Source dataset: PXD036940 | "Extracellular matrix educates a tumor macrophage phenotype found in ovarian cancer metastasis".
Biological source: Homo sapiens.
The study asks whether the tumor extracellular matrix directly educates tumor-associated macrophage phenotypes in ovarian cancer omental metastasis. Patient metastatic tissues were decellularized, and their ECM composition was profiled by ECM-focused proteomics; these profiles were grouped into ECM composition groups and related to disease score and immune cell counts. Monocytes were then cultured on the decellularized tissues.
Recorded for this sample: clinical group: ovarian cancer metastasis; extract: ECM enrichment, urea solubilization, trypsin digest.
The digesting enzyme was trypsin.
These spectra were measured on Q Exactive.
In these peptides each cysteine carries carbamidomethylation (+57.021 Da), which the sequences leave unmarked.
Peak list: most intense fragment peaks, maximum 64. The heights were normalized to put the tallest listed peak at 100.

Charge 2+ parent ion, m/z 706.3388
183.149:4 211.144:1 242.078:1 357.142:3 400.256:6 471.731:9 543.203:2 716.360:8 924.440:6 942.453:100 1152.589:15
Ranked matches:
- [+43.0058]-SEPIPESNDGPVK: 0.40
Precursor neutral mass: 1410.663 Da
Ion assignments:
internal PI-CO	183.149
internal PI	211.144
b2-H2O	242.078
b3	357.142
y4	400.256
y9(2+)	471.731
internal PESND	543.203
y7	716.360
y9-H2O	924.440
y9	942.453
y11	1152.589